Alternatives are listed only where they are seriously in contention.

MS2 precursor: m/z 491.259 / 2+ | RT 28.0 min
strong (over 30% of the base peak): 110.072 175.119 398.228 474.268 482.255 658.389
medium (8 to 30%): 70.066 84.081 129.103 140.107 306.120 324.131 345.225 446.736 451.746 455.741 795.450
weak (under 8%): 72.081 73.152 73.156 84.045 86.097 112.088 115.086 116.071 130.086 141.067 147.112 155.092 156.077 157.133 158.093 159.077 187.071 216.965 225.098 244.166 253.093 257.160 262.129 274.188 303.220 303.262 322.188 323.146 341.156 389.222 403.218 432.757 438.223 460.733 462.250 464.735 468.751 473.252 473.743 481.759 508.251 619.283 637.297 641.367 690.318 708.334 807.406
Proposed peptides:
#1 ADHK[Propionyl]EAVR [90%]
Modifications: propionylation on K4; Chemical formula: C41H68N14O14; Calculated monoisotopic mass: 980.5039 Da; Bonds covered: 7 of 7; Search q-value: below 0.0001; Protein: Nucleoporin Nup43 (NUP43, Q8NFH3); Taxon: Homo sapiens
Assigned peaks:
- y6^2, 398.228
- y5, 658.389
- Imm-H, 110.072
- y4, 474.268
- prec-18^2, 482.255
- y1, 175.119
- y7^2, 455.741
- b3, 324.131
- y3, 345.225
- b3-18, 306.120
- y6, 795.450
- y7-18^2, 446.736
- internal DH, 253.093
- a2, 159.077
- b4, 508.251
- internal HK[Propionyl], 322.188
- Imm-R-17, 112.088
- b5, 637.297
- y2, 274.188
- b6, 708.334
- y1-17, 158.093
- b2, 187.071
- Imm-V, 72.081
- y2-17, 257.160
- b7, 807.406
- b6-18, 690.318
- b5-18, 619.283
- Imm-E-18, 84.045
- y5-17, 641.367
- y6-18^2, 389.222
- internal DH-28, 225.098

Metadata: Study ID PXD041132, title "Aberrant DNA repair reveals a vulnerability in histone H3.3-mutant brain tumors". Taxonomy: Homo sapiens. Total extracts run on SDS-PAGE; histone and SNAP-H3.3 bands excised, propionylated, trypsin digested, C8 StageTip cleaned; C18 nanoLC 50-min gradient, Q Exactive HF DDA top10. Conditions of this sample: strain: U2OS; material: cells (histone gel bands from total extract). The proteins had been digested by trypsin. Acquisition: HCD on Q Exactive HF.